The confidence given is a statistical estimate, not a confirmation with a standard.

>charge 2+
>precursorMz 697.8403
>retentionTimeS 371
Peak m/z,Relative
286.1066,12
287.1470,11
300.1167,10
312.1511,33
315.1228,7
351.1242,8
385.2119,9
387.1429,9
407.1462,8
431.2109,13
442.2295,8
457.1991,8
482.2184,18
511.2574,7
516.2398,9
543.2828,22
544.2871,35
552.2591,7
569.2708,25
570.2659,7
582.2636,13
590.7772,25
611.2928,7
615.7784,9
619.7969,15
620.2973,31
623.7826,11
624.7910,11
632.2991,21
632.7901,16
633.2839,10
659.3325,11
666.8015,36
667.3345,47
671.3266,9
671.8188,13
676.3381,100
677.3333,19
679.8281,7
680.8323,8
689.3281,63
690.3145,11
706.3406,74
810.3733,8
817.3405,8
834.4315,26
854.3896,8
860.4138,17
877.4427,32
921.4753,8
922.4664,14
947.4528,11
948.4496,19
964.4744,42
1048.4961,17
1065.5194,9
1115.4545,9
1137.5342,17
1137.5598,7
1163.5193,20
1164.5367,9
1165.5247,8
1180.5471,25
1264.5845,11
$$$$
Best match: LTDTSK[+43.0058]YTGTHK [90%]
PTMs: carbamylation on K6
Formula: C59H95N17O22
Monoisotopic mass: 1393.6838 Da
Precursor error: -12.7 ppm
Matched intensity: 42%
Cleavages seen: 8 of 11
Neutral mass: 1393.666 Da
Identified fragments:
| m/z | ion |
|---|---|
| 312.1511 | b3-H2O |
| 385.2119 | y3 |
| 431.2109 | b4 |
| 543.2828 | y5 |
| 582.2636 | y10-NH3++ |
| 590.7772 | y10++ |
| 615.7784 | b11-H2O++ |
| 624.7910 | b11++ |
| 632.2991 | y11-H2O++ |
| 632.7901 | y11-NH3++ |
| 671.3266 | b6-H2O |
| 689.3281 | parent-NH3++ |
| 706.3406 | y6 |
| 860.4138 | y7-NH3 |
| 877.4427 | y7 |
| 947.4528 | y8-NH3 |
| 964.4744 | y8 |
| 1048.4961 | y9-NH3 |
| 1065.5194 | y9 |
| 1163.5193 | y10-NH3 |
| 1180.5471 | y10 |

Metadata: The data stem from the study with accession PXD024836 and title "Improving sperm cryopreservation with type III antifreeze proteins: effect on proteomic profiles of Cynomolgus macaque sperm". The sample: organism: Macaca fascicularis; material: sperm. The digesting enzyme was trypsin. Acquisition instrument: timsTOF Pro.